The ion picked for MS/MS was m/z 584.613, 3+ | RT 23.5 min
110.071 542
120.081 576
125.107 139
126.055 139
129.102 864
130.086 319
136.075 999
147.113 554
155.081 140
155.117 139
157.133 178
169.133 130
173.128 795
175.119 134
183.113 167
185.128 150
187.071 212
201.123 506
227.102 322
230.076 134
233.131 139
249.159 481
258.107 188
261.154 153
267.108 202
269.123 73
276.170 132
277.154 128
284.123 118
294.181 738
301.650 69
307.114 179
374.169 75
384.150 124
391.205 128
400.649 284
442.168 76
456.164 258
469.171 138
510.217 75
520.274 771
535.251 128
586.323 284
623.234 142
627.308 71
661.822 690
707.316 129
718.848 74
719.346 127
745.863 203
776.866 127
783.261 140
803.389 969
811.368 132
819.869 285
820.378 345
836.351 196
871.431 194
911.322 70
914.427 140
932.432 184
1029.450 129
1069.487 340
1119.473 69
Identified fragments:
- imm(H), 110.071
- imm(F), 120.081
- y1-H2O, 129.102
- y1-NH3, 130.086
- y1, 147.113
- internal PG, 155.081
- a2, 173.128
- b2-H2O, 183.113
- internal GE, 187.071
- b2, 201.123
- internal EP, 227.102
- internal DN, 230.076
- internal HE, 267.108
- internal NPG, 269.123
- y2-H2O, 276.170
- y2-NH3, 277.154
- internal EPG, 284.123
- y2, 294.181
- internal PEF, 374.169
- internal DNPG, 384.150
- internal PGVH, 391.205
- b5-NH3, 510.217
- y4, 520.274
- y9++, 535.251
- y12++, 661.822
- y13++, 718.848
- y13++ 13C, 719.346
- y7, 803.389
- y15-NH3++, 811.368
- y15++, 819.869
- y8-H2O, 914.427
- y8, 932.432
- b10-NH3, 1029.450
- y9, 1069.487
Proposed sequence: LSDNPGVHEPGEPEFK
Match confidence: 95%
Also possible: ISDNPGVHEPGEPEFK (5%)
Modifications: none | Measured neutral mass: 1750.817 Da

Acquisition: The sample comes from Homo sapiens. Sample details: material: urine; clinical group: healthy; extract: protein fraction (ultrafiltration retentate, digested); fraction: fraction 6; method: LC-MS/MS, Q Exactive. Tandem mass spectra were obtained by HCD.